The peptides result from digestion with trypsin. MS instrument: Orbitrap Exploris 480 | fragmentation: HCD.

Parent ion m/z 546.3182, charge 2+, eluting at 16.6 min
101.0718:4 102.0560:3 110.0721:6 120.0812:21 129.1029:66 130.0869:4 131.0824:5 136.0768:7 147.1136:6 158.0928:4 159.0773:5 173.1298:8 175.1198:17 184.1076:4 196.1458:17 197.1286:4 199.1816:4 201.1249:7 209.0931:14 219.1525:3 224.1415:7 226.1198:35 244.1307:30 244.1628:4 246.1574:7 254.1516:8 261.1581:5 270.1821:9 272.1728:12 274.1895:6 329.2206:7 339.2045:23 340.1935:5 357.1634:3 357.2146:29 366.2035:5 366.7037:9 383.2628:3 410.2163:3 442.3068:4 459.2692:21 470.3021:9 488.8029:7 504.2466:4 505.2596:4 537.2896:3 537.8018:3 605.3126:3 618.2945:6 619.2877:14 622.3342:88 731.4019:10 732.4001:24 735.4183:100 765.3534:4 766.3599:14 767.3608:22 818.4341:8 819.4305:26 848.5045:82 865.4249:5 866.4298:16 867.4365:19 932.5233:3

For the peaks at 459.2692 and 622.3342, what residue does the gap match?
The step is 163.0650; tyrosine (Y) has residue mass 163.0633 and matches it.

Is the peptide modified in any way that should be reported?
No, none.

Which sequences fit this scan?
DKLIYGNLR
Confidence in the match: 0.99
Alternative assignments: n/a

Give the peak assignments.
y1 at 175.1198 | y4 at 459.2692 | y5 at 622.3342 | y6 at 735.4183 | y7 at 848.5045 | y8²⁺ at 488.8029 | b2 at 244.1307 | b3 at 357.2146 | b4 at 470.3021 | y1-NH3 at 158.0928 | y5-NH3 at 605.3126 | b2-H2O at 226.1198 | b3-H2O at 339.2045 | a3 at 329.2206 | a4 at 442.3068 | precursor-NH3²⁺ at 537.8018 | imm. Y at 136.0768